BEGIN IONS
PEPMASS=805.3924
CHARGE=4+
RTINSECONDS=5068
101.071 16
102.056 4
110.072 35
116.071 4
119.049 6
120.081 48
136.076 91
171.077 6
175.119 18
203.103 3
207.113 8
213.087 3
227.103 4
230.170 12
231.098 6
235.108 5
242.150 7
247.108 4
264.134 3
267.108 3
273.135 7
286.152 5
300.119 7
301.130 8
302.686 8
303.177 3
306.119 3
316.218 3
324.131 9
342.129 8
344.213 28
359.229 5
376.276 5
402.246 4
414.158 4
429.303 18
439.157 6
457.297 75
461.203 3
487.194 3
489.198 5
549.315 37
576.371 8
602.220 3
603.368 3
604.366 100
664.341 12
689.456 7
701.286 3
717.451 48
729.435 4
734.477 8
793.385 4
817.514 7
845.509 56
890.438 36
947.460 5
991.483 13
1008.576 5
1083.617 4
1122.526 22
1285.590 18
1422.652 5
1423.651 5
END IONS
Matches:
1. (tmt)-NIFLQYASTEVDGEHYMTPEDFVQR (99%)
Modified residues: a TMT 6/10/11-plex tag on the N-terminus
Explained intensity: 91%
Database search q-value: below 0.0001
Measured neutral mass: 3217.540 Da
Stretches of unproven order: A7-E14
Ions assigned:
- Imm-Q, 101.071
- Imm-E, 102.056
- Imm-H, 110.072
- Imm-F, 120.081
- Imm-Y, 136.076
- y1, 175.119
- internal-TE-CO, 203.103
- internal-YA-CO, 207.113
- internal-TE-H2O, 213.087
- internal-PE, 227.103
- tag ion, 230.170
- internal-TE, 231.098
- internal-YA, 235.108
- internal-LQ, 242.150
- internal-EH, 267.108
- internal-HY-CO, 273.135
- y2-NH3, 286.152
- internal-HY, 301.130
- y2, 303.177
- internal-GEH-H2O, 306.119
- a1, 316.218
- internal-GEH, 324.131
- internal-PED, 342.129
- b1, 344.213
- y3, 402.246
- a2, 429.303
- internal-DGEH, 439.157
- b2, 457.297
- internal-GEHY, 487.194
- internal-PEDF, 489.198
- y4, 549.315
- a3, 576.371
- b3, 604.366
- y5, 664.341
- a4, 689.456
- b4, 717.451
- y6, 793.385
- a5, 817.514
- b5, 845.509
- y7, 890.438
- y8, 991.483
- b6, 1008.576
- y9, 1122.526
- y10, 1285.590
- y11, 1422.652
- y11 M+1, 1423.651

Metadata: Sample source (organism): Mus musculus. The sample was digested using trypsin. The instrument was Q Exactive HF.